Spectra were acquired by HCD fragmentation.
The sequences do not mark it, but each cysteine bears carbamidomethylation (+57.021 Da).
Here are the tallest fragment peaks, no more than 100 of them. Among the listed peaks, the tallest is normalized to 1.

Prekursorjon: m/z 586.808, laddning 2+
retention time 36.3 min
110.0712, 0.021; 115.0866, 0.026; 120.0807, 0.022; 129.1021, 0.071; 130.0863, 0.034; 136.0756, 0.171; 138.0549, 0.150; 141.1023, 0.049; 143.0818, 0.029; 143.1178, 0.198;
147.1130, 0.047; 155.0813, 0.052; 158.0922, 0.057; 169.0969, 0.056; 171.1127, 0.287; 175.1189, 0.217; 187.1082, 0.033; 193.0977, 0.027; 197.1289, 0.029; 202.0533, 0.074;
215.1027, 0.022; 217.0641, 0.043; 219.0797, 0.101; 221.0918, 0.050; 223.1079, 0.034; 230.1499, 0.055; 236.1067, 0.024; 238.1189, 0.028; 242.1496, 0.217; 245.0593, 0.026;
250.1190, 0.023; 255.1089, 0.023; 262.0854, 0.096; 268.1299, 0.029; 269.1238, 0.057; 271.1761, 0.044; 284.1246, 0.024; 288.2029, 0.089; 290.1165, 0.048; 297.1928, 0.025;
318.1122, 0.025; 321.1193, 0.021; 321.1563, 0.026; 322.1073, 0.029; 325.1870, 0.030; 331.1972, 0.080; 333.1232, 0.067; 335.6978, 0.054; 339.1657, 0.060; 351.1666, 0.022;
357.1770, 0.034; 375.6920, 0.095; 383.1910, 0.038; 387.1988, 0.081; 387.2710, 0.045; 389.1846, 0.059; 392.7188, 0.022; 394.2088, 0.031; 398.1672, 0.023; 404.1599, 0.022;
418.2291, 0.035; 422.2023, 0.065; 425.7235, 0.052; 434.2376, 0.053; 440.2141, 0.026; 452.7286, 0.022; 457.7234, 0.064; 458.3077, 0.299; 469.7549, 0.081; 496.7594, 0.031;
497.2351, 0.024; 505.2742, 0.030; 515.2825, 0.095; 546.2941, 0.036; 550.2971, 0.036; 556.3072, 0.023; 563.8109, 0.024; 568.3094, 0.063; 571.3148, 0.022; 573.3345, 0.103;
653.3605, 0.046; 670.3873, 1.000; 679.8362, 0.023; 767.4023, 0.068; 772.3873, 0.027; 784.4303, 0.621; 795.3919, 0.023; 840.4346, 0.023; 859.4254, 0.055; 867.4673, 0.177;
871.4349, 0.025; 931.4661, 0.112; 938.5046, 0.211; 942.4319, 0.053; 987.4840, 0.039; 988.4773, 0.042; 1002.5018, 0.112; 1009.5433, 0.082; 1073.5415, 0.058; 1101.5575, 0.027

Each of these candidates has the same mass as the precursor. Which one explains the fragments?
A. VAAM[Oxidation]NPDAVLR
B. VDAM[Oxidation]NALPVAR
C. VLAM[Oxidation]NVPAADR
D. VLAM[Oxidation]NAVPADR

A (VAAM[Oxidation]NPDAVLR). Matched b and y ions by option: 15 for A, 3 for B, 2 for C and 2 for D.

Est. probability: 99%
Peak assignments: internal-AA-CO (115.0866), internal-AA (143.0818), a(2)+ (143.1178), y(1)-NH3+ (158.0922), b(2)+ (171.1127), y(1)+ (175.1189), internal-AM[Oxidation] (219.0797), b(3)+ (242.1496), internal-M[Oxidation]N (262.0854), y(2)-NH3+ (271.1761), internal-PDA (284.1246), y(2)+ (288.2029), internal-AAM[Oxidation] (290.1165), b(4)-CH4SO+ (325.1870), internal-AM[Oxidation]N (333.1232), y(6)++ (335.6978), internal-PDAV (383.1910), y(3)+ (387.2710), b(4)+ (389.1846), y(7)++ (392.7188), internal-NPDA (398.1672), internal-AAM[Oxidation]N (404.1599), y(8)-NH3++ (457.7234), y(4)+ (458.3077), y(5)-NH3+ (556.3072), y(5)+ (573.3345), y(6)-NH3+ (653.3605), y(6)+ (670.3873), y(7)-NH3+ (767.4023), y(7)+ (784.4303), y(8)-CH4SO+ (867.4673), y(8)+ (931.4661), y(9)-CH4SO+ (938.5046), y(9)+ (1002.5018), y(10)-CH4SO+ (1009.5433), y(10)+ (1073.5415)